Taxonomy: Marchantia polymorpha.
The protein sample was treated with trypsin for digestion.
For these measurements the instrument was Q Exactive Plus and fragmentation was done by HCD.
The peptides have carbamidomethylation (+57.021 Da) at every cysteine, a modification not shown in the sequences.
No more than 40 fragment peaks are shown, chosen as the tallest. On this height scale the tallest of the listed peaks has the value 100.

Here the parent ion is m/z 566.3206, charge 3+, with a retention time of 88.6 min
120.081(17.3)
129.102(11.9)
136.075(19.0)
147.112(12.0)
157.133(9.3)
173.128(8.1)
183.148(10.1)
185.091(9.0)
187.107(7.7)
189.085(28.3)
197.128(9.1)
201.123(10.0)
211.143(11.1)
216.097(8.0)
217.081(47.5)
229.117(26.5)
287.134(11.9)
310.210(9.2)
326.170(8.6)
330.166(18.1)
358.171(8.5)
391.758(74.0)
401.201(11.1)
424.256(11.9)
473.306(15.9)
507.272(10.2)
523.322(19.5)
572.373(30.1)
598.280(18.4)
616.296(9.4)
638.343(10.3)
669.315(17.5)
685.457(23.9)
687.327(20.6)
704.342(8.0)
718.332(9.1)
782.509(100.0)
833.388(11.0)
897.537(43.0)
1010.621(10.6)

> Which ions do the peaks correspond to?
782.509 [y7], 391.758 [y7 2+], 217.081 [b2], 897.537 [y8], 572.373 [y5], 189.085 [a2], 229.117 [ID internal], 685.457 [y6], 687.327 [b8], 523.322 [PLVNV internal], 598.280 [b7-H2O], 330.166 [b3], 669.315 [b8-H2O], 473.306 [y4], 147.112 [y1], 287.134 [ASAG internal], 424.256 [PLVN internal], 129.102 [y1-H2O], 211.143 [PL internal], 401.201 [b4], 1010.621 [y9], 183.148 [PL-CO internal], 201.123 [ID-CO internal], 616.296 [b7], 310.210 [PLV internal], 326.170 [IDP internal], 216.097 [SAG internal]

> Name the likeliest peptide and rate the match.
SEIASAGAIDPLVNVLK [0.99]